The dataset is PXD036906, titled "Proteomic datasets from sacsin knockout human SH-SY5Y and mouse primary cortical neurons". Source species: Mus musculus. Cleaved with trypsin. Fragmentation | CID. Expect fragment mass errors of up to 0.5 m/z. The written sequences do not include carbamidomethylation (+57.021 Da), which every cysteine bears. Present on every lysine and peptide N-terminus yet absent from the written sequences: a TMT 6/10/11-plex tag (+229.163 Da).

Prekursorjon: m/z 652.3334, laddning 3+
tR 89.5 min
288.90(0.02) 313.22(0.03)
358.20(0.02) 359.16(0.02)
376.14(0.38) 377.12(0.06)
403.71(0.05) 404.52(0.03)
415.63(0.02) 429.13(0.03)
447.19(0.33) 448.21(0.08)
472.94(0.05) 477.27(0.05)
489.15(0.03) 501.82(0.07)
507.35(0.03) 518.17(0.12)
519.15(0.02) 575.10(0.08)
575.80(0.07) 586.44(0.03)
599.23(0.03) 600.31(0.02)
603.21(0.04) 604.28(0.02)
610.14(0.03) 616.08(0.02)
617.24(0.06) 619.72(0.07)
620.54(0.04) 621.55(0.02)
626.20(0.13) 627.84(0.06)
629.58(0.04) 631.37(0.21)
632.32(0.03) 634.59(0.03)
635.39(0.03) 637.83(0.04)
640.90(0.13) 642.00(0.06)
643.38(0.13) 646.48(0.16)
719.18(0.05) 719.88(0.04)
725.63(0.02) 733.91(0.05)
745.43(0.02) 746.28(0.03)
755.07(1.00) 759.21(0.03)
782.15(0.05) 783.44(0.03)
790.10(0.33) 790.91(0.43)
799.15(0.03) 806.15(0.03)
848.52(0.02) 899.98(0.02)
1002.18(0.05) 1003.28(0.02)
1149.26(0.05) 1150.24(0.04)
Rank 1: NWSAAGN[Deamidated]AFCQAAK (confidence 90%)
Mods: deamidation on N7
Chemical formula: C80[13C]8H133N21[15N]2O25S
Calculated monoisotopic mass: 1953.9773 Da
Error: +0.6 ppm
Bonds covered: 5 of 13
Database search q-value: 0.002
Source protein: Beta-soluble NSF attachment protein (Napb, P28663)
Location: 57-70
Taxon: Mus musculus
Order not fixed by the main ion series: N1-S3, G6-Q11
Identified fragments: y1 = 376.14, y2 = 447.19, y3 = 518.17, b3 = 617.24, b5 = 759.21, b12^2 = 755.07, b13^2 = 790.10, y10-17^2 = 626.20, y1 isotope = 377.12, y2 isotope = 448.21, y3 isotope = 519.15